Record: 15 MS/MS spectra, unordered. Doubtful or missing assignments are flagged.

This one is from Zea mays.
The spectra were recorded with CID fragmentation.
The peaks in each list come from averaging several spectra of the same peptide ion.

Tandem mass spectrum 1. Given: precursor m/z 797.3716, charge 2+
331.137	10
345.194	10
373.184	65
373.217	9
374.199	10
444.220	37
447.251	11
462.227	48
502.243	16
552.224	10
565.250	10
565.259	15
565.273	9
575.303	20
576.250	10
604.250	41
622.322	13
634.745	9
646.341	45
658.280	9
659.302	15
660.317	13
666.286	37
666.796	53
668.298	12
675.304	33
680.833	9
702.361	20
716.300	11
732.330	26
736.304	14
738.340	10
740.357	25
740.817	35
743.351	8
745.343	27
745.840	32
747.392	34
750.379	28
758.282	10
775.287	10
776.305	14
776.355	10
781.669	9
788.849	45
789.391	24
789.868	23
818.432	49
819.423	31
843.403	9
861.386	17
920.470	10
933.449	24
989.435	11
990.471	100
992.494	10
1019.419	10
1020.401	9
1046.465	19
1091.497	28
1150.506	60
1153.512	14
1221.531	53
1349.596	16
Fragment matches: y4 (462.23) | y5 +L (575.30) | y6 +A (646.34) | y7 +T (747.39) | y7(2+) (374.20) | y8 +A (818.43) | y9 +D (933.45) | y10 +G (990.47) | y11 +C[Carbamidomethyl] (1150.51) | y12 +A (1221.53) | y13 +Q (1349.60) | y13(2+) (675.30) | y14(2+) +M (740.82) | b3 +LMQ (373.18) | b4 +A (444.22) | b5 +C[Carbamidomethyl] (604.25) | b7 +GD (776.31) | b10 +ATA (1019.42) | y13-H2O(2+) (666.29) | y13-NH3(2+) (666.80) | b7-H2O (758.28) | a3 (345.19) | a5 (576.25) | parent-NH3(2+) (788.85) | int MQA (331.14) | y8 13C (819.42)
Match: LMQAC[Carbamidomethyl]GDATALSEAR - near certain, 99%
Matched intensity: 61% | Residues the ladder does not order: S12-R15

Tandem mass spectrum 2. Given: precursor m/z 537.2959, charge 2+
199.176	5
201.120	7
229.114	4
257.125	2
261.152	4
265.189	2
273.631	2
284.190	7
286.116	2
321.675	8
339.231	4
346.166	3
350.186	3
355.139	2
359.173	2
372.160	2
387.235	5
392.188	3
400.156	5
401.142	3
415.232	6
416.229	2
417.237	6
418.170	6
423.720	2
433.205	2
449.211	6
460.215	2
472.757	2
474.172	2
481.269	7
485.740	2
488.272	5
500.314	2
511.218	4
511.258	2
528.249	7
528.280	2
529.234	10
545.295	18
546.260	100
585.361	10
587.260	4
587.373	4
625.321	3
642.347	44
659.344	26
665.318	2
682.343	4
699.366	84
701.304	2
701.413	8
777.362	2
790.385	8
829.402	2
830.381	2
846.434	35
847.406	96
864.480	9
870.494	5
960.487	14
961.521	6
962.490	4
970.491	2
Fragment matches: y2 +NK (261.15) | y3 +M (392.19) | y4 +G (449.21) | y5 +P (546.26) | y5(2+) (273.63) | y6 +I (659.34) | y7 +M (790.39) | y8 +G (847.41) | y9 +I (960.49) | b3 +LIG (284.19) | b4 +M (415.23) | y5-NH3 (529.23) | y8-NH3 (830.38) | a2 (199.18) | a4 (387.24) | parent-H2O(2+) (528.28) | int PGM (286.12) | int PGMN (400.16) | b4 13C (416.23)
Match: LIGMIPGMNK - near certain, 99%
Matched intensity: 48% | Residues the ladder does not order: N9-K10

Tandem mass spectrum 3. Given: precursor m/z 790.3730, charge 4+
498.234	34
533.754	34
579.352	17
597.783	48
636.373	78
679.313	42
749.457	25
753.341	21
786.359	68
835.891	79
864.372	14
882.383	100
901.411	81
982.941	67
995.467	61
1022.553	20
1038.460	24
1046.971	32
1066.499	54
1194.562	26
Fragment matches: y5 (579.35) | y6 +G (636.37) | y7 +I (749.46) | y10 +SDA (1022.55) | y15(2+) (786.36) | y16(2+) +V (835.89) | y17(2+) +M (901.41) | y18(2+) +Y (982.94) | y19(2+) +Q (1046.97) | b7 (753.34) | b8 +E (882.38) | b9 +L (995.47) | b9(2+) (498.23) | b10 +A (1066.50) | b10(2+) (533.75) | b11 +Q (1194.56) | b11(2+) (597.78) | b12(2+) +Y (679.31) | y19-NH3(2+) (1038.46) | b8-H2O (864.37)
Match: NDLHTATELAQYMVSNC[Carbamidomethyl]GMSDAIGPVHVK - very likely, 90%
Matched intensity: 100% | Residues the ladder does not order: N1-T7, S15-M19, S20-A22, P25-K29

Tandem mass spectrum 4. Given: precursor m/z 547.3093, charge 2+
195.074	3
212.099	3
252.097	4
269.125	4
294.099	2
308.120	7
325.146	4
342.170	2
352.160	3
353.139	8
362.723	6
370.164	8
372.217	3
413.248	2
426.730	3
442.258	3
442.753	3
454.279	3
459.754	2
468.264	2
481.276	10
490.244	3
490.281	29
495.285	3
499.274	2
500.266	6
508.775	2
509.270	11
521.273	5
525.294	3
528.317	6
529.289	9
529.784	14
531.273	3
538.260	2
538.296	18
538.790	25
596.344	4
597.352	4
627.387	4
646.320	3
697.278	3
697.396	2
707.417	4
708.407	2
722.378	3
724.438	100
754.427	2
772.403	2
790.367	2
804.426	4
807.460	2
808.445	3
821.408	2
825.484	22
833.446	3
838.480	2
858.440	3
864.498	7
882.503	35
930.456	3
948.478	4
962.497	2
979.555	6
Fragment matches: y4 (372.22) | y5 +R (528.32) | y6 +V (627.39) | y7 +P (724.44) | y7(2+) (362.72) | y8 +T (825.48) | y8(2+) (413.25) | y9 +G (882.50) | y10 +P (979.56) | y10(2+) (490.28) | b2 +NP (212.10) | b3 +G (269.13) | b4 +T (370.16) | b7 +PVR (722.38) | y7-NH3 (707.42) | y8-H2O (807.46) | y8-NH3 (808.45) | y9-H2O (864.50) | y10-H2O(2+) (481.28) | b2-NH3 (195.07) | b3-NH3 (252.10) | b4-H2O (352.16) | b4-NH3 (353.14) | b9-H2O (858.44) | b10-NH3 (930.46) | a4 (342.17) | parent-H2O(2+) (538.30) | parent-NH3(2+) (538.79)
Match: NPGTPVRPGAK - near certain, 99%
Matched intensity: 71% | Residues the ladder does not order: P8-K11

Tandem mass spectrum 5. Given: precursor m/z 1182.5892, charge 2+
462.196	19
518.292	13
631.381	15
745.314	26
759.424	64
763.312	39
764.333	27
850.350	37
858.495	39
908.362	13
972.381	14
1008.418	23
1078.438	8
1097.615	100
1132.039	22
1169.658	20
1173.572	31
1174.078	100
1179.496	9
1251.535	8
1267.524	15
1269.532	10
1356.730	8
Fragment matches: y4 (518.29) | y5 +L (631.38) | y6 +Q (759.42) | y7 +V (858.50) | y10 +PAA (1097.62) | y13 +STA (1356.73) | b5 (462.20) | b8 +ATE (763.31) | b9 +S (850.35) | b11 +GT (1008.42) | b14 +STA (1267.52) | b8-H2O (745.31) | parent-H2O(2+) (1173.57) | parent-NH3(2+) (1174.08)
Match: MATSAATESGTSTAPAAVQLETLR - very likely, 90%
Matched intensity: 80% | Residues the ladder does not order: M1-A5, A6-E8, G10-T11, S12-A14, P15-A17, E21-R24

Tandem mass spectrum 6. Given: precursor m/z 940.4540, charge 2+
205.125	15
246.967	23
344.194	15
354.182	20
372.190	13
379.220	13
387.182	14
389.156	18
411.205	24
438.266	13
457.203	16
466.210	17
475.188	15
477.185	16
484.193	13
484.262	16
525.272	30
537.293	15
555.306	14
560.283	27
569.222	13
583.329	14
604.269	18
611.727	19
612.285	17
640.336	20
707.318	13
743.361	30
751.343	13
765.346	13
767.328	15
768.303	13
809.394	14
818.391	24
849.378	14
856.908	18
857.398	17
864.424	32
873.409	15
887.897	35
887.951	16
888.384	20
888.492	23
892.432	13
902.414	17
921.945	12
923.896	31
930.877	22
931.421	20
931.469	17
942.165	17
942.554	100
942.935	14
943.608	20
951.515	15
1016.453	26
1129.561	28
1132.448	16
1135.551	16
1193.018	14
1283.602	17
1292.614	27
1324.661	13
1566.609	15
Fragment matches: y6 (640.34) | y8 +FD (902.41) | y9 +N (1016.45) | y10 +L (1129.56) | y11 +Y (1292.61) | b4 (475.19) | b6 +IY (751.34) | b7 +L (864.42) | b4-H2O (457.20) | parent-H2O(2+) (931.47)
Match: M[Oxidation]VNNIYLNFDALHGDK - very likely, 90%
Matched intensity: 17% | Residues the ladder does not order: M1-N4, F9-D10, A11-K16

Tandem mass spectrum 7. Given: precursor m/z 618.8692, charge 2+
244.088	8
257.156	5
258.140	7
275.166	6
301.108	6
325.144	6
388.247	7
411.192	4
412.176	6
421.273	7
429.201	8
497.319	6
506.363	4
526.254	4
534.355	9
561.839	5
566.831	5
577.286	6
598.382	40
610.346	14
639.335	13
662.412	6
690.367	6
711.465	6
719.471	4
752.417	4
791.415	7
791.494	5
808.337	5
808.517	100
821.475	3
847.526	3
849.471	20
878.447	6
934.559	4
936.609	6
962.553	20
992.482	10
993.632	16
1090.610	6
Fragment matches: y2 +QK (275.17) | y3 +I (388.25) | y5 +PL (598.38) | y6 +L (711.47) | y7 +P (808.52) | y8 +K (936.61) | y9 +G (993.63) | y9(2+) (497.32) | y10(2+) +E (561.84) | b2 +NE (244.09) | b3 +G (301.11) | b4 +K (429.20) | b5 +P (526.25) | b6 +L (639.34) | b8 +PL (849.47) | b9 +I (962.55) | b10 +Q (1090.61) | y2-H2O (257.16) | y2-NH3 (258.14) | y7-NH3 (791.49) | b4-H2O (411.19) | b4-NH3 (412.18) | a8 (821.48) | a9 (934.56) | parent-NH3(2+) (610.35) | int PLPL (421.27) | int PLPLI (534.36) | int PLPLIQ (662.41)
Match: NEGKPLPLIQK - near certain, 99%
Matched intensity: 84% | Residues the ladder does not order: P7-L8

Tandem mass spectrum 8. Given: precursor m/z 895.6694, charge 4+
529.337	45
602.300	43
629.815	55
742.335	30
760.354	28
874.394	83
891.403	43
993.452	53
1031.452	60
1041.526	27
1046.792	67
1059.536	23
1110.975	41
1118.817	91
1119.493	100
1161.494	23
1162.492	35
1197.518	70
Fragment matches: y5 (529.34) | y19(2+) (1110.98) | y20(2+) +T (1161.49) | y27(3+) (993.45) | y28(3+) +C[Carbamidomethyl] (1046.79) | b5 (602.30) | b7 +SA (760.35) | b10 +SIV (1059.54) | b7-H2O (742.34) | b10-H2O (1041.53) | parent-NH3(4+) (891.40)
Match: LISQC[Carbamidomethyl]SASIVQATC[Carbamidomethyl]GC[Carbamidomethyl]C[Carbamidomethyl]LDRPDNGYSHAAVIR - toss-up, 60%; or another sequence or form - toss-up, 40%

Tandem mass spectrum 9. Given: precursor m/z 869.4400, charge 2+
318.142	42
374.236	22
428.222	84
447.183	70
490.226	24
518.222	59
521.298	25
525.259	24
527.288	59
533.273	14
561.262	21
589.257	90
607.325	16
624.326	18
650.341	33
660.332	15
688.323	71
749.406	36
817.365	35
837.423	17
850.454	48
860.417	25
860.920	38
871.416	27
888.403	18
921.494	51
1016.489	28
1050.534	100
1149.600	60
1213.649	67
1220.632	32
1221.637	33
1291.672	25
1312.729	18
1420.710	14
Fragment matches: y3 +LNK (374.24) | y4 +F (521.30) | y5 +E (650.34) | y6 +V (749.41) | y7 +T (850.45) | y8 +A (921.49) | y9 +E (1050.53) | y10 +V (1149.60) | y11 +A (1220.63) | y12 +A (1291.67) | y13 +E (1420.71) | b3 +M[Oxidation]GL (318.14) | b4 +E (447.18) | b5 +A (518.22) | b6 +A (589.26) | b7 +V (688.32) | b8 +E (817.37) | b9 +A (888.40) | b6-CH4SO (525.26) | b7-CH4SO (624.33) | a5 (490.23) | a6 (561.26) | a7 (660.33) | parent-CH4SO(2+) (837.42) | parent-H2O(2+) (860.42) | parent-NH3(2+) (860.92) | y11 13C (1221.64)
Match: M[Oxidation]GLEAAVEATVEFLNK - near certain, 99%
Matched intensity: 77% | Residues the ladder does not order: M1-L3, L14-K16

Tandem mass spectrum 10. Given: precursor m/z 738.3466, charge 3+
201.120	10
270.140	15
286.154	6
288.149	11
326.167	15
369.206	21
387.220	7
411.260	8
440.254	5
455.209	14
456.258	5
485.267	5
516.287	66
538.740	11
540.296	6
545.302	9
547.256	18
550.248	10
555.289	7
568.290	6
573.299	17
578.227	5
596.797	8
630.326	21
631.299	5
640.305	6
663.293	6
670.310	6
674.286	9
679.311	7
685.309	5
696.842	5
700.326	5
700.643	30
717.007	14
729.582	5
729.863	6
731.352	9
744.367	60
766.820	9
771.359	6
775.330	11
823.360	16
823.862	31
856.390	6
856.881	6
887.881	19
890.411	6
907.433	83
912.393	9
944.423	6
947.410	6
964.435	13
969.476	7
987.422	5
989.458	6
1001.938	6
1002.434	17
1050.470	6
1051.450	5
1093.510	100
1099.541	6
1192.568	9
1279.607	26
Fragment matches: y5 (674.29) | y6 +T (775.33) | y7 +H (912.39) | y13(2+) (766.82) | y14(2+) +I (823.36) | y15(2+) +E (887.88) | y16(2+) +I (944.42) | y17(2+) +D (1001.94) | y18(2+) +P (1050.47) | y18(3+) (700.64) | b3 +LPD (326.17) | b5 +IE (568.29) | a5 (540.30) | parent-CH4SO(3+) (717.01) | y14(2+) 13C (823.86)
Match: LPDIEIDSSM[Oxidation]ALHTYC[Carbamidomethyl]FGK - very likely, 90%
Matched intensity: 21% | Residues the ladder does not order: D7-L12, Y15-K19

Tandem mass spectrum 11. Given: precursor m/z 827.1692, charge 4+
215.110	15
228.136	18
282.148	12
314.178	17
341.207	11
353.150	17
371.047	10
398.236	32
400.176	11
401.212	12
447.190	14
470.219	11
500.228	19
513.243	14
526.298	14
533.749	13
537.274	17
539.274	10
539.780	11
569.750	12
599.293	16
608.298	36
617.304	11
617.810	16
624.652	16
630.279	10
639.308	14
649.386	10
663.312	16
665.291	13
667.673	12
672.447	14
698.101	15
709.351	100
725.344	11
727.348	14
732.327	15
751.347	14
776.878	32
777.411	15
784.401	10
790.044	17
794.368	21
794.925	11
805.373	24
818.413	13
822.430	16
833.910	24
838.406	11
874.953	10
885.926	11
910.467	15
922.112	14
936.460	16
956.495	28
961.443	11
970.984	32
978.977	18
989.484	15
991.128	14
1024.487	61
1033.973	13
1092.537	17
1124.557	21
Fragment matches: y4 (537.27) | y5 +A (608.30) | y6 +T (709.35) | y7 +I (822.43) | y9 +DS (1024.49) | b2 +NL (228.14) | b4 +VA (398.24) | b5 +Q (526.30) | b14(2+) (776.88) | b18(2+) (970.98) | y12-H2O(2+) (617.30) | y12-NH3(2+) (617.81) | b12-H2O(2+) (639.31)
Match: NLVAQFGLLHSDQELFGAGGGAVDSITAQYAR - very likely, 90%
Matched intensity: 35% | Residues the ladder does not order: N1-L2, V3-A4, F6-E14, L15-A18, G19-V23, D24-S25, Q29-R32

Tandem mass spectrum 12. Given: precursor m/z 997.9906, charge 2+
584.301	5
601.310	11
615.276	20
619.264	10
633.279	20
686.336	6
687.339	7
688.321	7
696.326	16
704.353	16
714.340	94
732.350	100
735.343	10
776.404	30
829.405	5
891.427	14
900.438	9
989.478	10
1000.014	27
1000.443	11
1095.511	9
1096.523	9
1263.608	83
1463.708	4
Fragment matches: y8 (776.40) | y9 +D (891.43) | y11 +GF (1095.51) | y13 +PA (1263.61) | y15 +TV (1463.71) | b6 (633.28) | b7 +V (732.35) | b8 +P (829.41) | b9 +A (900.44) | b6-H2O (615.28) | b7-H2O (714.34) | a7 (704.35) | parent-NH3(2+) (989.48) | y11 13C (1096.52)
Match: LMGTETVPAGFDPSTGVTSK - very likely, 90%
Matched intensity: 79% | Residues the ladder does not order: L1-E5, G10-F11, P13-K20

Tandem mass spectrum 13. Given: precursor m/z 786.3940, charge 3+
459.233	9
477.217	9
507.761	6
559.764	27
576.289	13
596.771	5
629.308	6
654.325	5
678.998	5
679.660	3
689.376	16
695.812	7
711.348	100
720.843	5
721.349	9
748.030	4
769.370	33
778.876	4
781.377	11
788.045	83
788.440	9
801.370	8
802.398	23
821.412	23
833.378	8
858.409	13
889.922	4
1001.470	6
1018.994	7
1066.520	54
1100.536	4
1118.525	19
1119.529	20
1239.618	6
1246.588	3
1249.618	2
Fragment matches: y5 (654.33) | y7 +GF (858.41) | y9 +PY (1118.53) | y9(2+) (559.76) | y10 +Q (1246.59) | y12(2+) +PP (720.84) | y13(2+) +P (769.37) | y18(3+) (679.00) | y19(2+) +P (1066.52) | y19(3+) (711.35) | b12 (1239.62) | b8-H2O (802.40) | y12(2+) 13C (721.35) | y9 13C (1119.53)
Match: PQPPAVETPPPQPYGFHNLDR - very likely, 90%
Matched intensity: 56% | Residues the ladder does not order: P1-Q2, P4-T8, P13-Y14, G15-F16, H17-R21

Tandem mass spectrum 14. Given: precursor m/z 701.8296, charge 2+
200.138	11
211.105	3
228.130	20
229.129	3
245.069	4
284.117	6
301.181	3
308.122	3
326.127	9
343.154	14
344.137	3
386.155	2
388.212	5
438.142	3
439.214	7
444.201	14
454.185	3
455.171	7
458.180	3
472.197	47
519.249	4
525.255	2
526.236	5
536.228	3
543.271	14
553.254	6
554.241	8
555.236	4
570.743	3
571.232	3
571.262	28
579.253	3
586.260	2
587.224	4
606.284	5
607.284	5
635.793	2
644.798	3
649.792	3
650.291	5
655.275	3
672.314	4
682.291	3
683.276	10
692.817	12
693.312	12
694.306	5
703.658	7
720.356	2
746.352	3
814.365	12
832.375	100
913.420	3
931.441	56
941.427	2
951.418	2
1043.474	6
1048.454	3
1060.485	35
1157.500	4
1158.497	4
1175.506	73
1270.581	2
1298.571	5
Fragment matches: y3 +GPK (301.18) | y4 +S (388.21) | y5 +M (519.25) | y6 +S (606.28) | y8 +EP (832.38) | y9 +V (931.44) | y10 +E (1060.49) | y11 +D (1175.51) | y12(2+) +L (644.80) | b2 +NL (228.13) | b3 +D (343.15) | b4 +E (472.20) | b5 +V (571.26) | y8-H2O (814.37) | y9-H2O (913.42) | y11-H2O (1157.50) | y11-H2O(2+) (579.25) | y12-H2O (1270.58) | y12-H2O(2+) (635.79) | b2-NH3 (211.11) | b3-NH3 (326.13) | b4-H2O (454.19) | b4-NH3 (455.17) | b5-H2O (553.25) | b5-NH3 (554.24) | b6-H2O (682.29) | b6-NH3 (683.28) | a2 (200.14) | a4 (444.20) | a5 (543.27) | parent-H2O(2+) (692.82) | parent-NH3(2+) (693.31) | int DE (245.07) | int DEV (344.14) | b2 13C (229.13) | b5-NH3 13C (555.24) | y11-H2O 13C (1158.50)
Match: NLDEVEPSMSGPK - near certain, 99%
Matched intensity: 84% | Residues the ladder does not order: E6-P7, G11-K13

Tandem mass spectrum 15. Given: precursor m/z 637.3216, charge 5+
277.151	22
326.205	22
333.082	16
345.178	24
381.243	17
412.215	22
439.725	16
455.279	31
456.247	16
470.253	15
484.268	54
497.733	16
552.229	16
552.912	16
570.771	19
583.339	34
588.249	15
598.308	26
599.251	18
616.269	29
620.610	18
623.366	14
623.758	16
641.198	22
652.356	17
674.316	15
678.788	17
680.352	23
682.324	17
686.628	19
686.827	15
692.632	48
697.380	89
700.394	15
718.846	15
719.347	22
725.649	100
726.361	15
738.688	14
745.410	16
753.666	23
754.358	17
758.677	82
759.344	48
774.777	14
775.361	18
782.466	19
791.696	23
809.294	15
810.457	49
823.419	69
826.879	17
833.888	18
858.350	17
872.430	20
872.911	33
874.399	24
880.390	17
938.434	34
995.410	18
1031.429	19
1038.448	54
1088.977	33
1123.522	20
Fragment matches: y7 (880.39) | y9 +DK (1123.52) | y13(2+) (775.36) | y18(2+) (1038.45) | y18(3+) (692.63) | y19(3+) +V (725.65) | y20(3+) +V (758.68) | y21(3+) +V (791.70) | b4 (484.27) | b5 +V (583.34) | b6 +N (697.38) | b7 +L (810.46) | y2-NH3 (277.15) | b6-NH3 (680.35) | a7 (782.47) | int C[Carbamidomethyl]GD (333.08) | int QELV (470.25)
Match: LQELVNLVVVC[Carbamidomethyl]GDHGNPSKDKEEQAEFK - very likely, 90%
Matched intensity: 41% | Source protein: Sucrose synthase 2 (SUS1, P49036) | Residues: 603-630 | Residues the ladder does not order: L1-L4, C11-G15, N16-K19, D20-K21, E22-K28